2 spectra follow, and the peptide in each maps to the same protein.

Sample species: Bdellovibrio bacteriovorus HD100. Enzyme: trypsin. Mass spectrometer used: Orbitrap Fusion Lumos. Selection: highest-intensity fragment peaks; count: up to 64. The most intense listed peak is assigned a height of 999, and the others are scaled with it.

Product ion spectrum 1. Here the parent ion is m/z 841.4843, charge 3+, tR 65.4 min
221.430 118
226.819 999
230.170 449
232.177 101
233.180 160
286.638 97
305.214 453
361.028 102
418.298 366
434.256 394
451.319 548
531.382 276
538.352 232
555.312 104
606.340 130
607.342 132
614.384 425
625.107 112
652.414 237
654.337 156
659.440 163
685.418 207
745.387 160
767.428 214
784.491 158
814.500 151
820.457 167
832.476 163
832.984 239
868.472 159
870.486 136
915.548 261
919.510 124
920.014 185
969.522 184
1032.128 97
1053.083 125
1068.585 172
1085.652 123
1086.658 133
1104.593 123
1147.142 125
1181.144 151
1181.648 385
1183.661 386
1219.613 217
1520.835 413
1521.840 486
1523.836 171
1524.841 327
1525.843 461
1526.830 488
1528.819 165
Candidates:
1. [TMTpro]-LIQSENDDSK[TMTpro]VFSK[TMTpro] (confidence 0.99)
Annotated peaks: 451.319 is y(1); 305.214 is intact tag; 418.298 is b(1); 531.382 is b(2); 652.414 is y(6)++; 538.352 is y(2); 1219.613 is b(8); 685.418 is y(3); 920.014 is b(11)++ 13C; 659.440 is b(3); 784.491 is y(4); 1053.083 is y(13)++; 919.510 is b(11)++; 1104.593 is b(7)
Another precursor seems to contribute: [TMTpro]-EYGLTTVYK[TMTpro], 2+, precursor 841.49. Ions: 614.384 is y(2); 654.337 is b(3); 767.428 is b(4); 814.500 is y(4); 868.472 is b(5); 915.548 is y(5); 969.522 is b(6); 1068.585 is b(7); 1085.652 is y(7)

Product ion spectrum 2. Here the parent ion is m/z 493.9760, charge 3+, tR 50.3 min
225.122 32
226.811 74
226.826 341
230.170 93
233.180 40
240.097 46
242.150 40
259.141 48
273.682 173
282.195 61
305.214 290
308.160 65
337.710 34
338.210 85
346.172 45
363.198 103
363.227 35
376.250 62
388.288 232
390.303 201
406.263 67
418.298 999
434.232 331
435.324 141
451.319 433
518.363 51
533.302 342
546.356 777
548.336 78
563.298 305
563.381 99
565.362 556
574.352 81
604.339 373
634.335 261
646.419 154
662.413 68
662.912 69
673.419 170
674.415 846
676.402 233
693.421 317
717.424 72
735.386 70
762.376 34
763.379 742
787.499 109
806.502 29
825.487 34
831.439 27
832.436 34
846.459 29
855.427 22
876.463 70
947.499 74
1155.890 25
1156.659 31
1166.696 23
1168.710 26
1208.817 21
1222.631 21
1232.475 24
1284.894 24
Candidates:
1. [TMTpro]-IQQIQNK[TMTpro] (confidence 0.99)
Annotated peaks: 418.298 is b(1); 674.415 is b(3); 546.356 is b(2); 565.362 is y(2); 451.319 is y(1); 693.421 is y(3); 305.214 is intact tag; 390.303 is a(1); 646.419 is a(3); 787.499 is b(4); 548.336 is y(2)-NH3; 518.363 is a(2); 242.150 is int(QI); 806.502 is y(4)
Another precursor seems to contribute: [TMTpro]-EEAELAVASTR, 3+, precursor 493.94. Ions: 363.198 is y(3); 434.232 is y(4); 533.302 is y(5); 563.298 is b(2); 604.339 is y(6); 634.335 is b(3); 717.424 is y(7); 763.379 is b(4); 876.463 is b(5); 947.499 is b(6)

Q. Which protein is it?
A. Putative aminopeptidase (Bd0755, Q6MPT6).

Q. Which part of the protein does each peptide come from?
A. LIQSENDDSKVFSK (222-235), IQQIQNK (265-271).

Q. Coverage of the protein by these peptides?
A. The protein has 349 residues and they cover 21 of them (6%).